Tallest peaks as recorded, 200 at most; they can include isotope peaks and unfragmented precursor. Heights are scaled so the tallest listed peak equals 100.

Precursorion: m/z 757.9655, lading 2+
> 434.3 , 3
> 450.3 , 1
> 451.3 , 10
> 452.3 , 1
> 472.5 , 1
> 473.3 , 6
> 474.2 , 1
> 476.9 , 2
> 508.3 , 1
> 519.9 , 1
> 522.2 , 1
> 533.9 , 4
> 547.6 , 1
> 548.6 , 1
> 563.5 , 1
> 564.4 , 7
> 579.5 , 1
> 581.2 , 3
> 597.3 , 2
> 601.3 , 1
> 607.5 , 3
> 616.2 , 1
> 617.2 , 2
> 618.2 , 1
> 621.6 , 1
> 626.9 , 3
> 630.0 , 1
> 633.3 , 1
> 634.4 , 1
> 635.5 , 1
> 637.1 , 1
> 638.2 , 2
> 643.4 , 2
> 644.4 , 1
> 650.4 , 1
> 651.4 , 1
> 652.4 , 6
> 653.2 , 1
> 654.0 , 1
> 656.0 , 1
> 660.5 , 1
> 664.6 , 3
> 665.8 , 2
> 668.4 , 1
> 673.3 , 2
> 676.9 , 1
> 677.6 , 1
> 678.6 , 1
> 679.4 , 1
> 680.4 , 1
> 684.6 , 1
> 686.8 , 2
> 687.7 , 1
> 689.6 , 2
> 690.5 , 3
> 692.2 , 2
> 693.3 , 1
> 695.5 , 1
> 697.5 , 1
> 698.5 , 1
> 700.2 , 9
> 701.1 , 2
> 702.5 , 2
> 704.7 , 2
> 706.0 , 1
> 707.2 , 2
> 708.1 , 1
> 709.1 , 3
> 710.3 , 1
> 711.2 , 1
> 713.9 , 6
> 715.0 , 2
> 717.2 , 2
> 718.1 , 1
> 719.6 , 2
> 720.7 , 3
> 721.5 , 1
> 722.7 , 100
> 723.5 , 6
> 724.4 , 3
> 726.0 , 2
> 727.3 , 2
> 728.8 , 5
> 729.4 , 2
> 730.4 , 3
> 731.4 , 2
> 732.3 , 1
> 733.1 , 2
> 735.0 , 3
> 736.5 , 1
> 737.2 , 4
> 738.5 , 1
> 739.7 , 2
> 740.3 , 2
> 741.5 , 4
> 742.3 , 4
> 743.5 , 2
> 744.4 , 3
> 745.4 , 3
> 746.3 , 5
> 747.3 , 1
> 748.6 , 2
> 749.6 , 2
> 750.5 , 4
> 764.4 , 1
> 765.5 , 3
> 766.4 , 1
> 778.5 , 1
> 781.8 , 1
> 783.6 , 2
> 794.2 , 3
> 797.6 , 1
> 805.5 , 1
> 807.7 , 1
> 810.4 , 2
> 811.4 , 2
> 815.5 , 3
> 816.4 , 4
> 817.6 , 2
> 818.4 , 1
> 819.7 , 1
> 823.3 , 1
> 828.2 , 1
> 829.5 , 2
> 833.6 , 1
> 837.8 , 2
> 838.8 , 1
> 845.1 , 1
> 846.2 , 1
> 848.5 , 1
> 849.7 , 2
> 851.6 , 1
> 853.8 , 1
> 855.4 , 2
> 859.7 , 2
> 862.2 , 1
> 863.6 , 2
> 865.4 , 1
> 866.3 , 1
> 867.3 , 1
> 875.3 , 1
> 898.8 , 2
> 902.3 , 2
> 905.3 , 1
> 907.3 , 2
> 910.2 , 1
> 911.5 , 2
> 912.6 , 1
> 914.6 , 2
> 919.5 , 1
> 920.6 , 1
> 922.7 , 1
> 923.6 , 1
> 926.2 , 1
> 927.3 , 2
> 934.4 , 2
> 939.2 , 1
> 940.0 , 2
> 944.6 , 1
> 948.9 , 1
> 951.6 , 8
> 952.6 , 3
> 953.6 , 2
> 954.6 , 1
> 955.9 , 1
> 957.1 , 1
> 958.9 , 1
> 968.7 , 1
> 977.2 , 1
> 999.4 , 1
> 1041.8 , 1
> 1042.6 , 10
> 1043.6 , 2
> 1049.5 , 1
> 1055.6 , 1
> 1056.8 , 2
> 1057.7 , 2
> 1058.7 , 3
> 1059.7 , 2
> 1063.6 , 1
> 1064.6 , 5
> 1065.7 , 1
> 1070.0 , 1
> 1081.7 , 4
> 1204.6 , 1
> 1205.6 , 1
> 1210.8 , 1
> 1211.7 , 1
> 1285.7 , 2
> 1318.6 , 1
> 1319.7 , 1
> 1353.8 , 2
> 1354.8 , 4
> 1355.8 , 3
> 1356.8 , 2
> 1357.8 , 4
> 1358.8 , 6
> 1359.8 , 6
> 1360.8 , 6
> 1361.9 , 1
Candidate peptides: {"(tmtpro)-EFALWLK(tmtpro)": "90%"}
Molecular formula: C62[13C]14H117N11[15N]4O16
Monoisotopic mass: 1513.9154 Da
Cleavages seen: 6 of 6
Protein: Structural maintenance of chromosomes flexible hinge domain-containing protein 1 (SMCHD1, A6NHR9)
Taxon: Homo sapiens
Measured neutral mass: 1513.916 Da
Peak assignments: 451.3 -> y1, 564.4 -> y2, 750.5 -> y3, 1081.7 -> y6, 581.2 -> b2, 652.4 -> b3, 765.5 -> b4, 951.6 -> b5, 452.3 -> y1 isotope, 653.2 -> b3 isotope, 766.4 -> b4 isotope, 952.6 -> b5 isotope

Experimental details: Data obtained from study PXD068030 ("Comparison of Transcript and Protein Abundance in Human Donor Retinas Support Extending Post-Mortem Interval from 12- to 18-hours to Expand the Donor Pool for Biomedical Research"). The sample was prepared from Homo sapiens. The sample: material: retina (macular punch inferior to fovea); mixed in multiplex: post-mortem interval 12 h and 18 h, 7 donors; fraction: high pH fraction 34% acetonitrile. Peptides were generated by digestion with trypsin. Setup: Orbitrap Eclipse, CID. Fragment masses are of low resolution, good to about 0.5 m/z.